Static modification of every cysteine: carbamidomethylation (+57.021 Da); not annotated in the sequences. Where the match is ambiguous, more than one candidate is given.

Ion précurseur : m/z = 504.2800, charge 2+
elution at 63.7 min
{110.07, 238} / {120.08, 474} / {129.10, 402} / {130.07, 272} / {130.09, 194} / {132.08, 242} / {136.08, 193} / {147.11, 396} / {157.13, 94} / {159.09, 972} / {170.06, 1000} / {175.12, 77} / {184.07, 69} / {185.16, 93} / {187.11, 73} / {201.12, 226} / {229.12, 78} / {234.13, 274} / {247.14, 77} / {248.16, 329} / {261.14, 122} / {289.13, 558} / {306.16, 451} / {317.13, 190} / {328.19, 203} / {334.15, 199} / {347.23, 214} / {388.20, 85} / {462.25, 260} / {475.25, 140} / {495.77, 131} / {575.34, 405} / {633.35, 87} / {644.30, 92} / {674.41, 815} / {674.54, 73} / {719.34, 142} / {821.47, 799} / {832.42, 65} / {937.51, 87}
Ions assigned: y1 +K at 147.11 | y2 +T at 248.16 | y3 +V at 347.23 | y4 +D at 462.25 | y5 +L at 575.34 | y6 +V at 674.41 | y7 +F at 821.47 | b2 +WF at 334.15 | y1-H2O at 129.10 | y1-NH3 at 130.09 | a2 at 306.16 | p-NH3^2 at 495.77 | internal VT at 201.12 | internal LD at 229.12 | internal FV at 247.14 | internal VLD at 328.19 | internal FVLD at 475.25 | Imm-F at 120.08 | Imm-W at 159.09
First choice: WFVLDVTK (confidence 99%)
Modified residues: none; Chemical formula: C50H74N10O12; Calculated mass: 1006.5488 Da; Mass error: -3.3 ppm; Intensity explained: 62%; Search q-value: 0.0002; Precursor neutral mass: 1006.545 Da; Stretches of unproven order: none

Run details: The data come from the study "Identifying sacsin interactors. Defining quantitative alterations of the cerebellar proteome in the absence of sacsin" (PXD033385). The study's record names Homo sapiens and Mus musculus. The proteins underwent trypsin digestion. Precursors were fragmented using HCD.